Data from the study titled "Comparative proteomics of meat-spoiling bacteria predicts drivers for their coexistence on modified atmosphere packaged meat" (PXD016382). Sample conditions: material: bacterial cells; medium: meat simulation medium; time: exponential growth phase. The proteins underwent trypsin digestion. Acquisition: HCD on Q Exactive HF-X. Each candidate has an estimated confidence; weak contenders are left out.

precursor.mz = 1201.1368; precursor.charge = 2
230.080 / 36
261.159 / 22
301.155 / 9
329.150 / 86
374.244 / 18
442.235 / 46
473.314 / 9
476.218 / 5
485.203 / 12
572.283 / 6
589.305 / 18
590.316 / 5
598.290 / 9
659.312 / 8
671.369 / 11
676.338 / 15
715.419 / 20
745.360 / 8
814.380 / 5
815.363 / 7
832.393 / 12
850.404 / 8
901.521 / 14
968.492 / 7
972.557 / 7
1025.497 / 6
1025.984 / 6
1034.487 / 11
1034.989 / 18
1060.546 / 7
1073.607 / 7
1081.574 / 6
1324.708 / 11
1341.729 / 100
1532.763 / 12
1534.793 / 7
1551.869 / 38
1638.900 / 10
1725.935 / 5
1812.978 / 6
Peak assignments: 261.16 -> y2 +NK; 374.24 -> y3 +I; 473.31 -> y4 +V; 715.42 -> y6 +NQ; 901.52 -> y8 +SV; 972.56 -> y9 +A; 1073.61 -> y10 +T; 1341.73 -> y13 +PGN; 671.37 -> y13(2+); 1551.87 -> y15 +PI; 1638.90 -> y16 +S; 1725.94 -> y17 +S; 1812.98 -> y18 +S; 230.08 -> b2 +DN; 329.15 -> b3 +V; 442.24 -> b4 +I; 589.31 -> b5 +F; 676.34 -> b6 +S; 850.40 -> b8 +SS; 1060.55 -> b10 +PI; 1324.71 -> y13-NH3; 572.28 -> b5-NH3; 659.31 -> b6-NH3; 745.36 -> b7-H2O; 832.39 -> b8-H2O; 301.16 -> a3
Top hit: DNVIFSSSPIPGNTASVNQVINK [near certain]
Mods: none
Theoretical neutral mass: 2400.2285 Da
Error: +12.7 ppm
Matched intensity: 82%
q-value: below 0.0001
Neutral mass: 2400.259 Da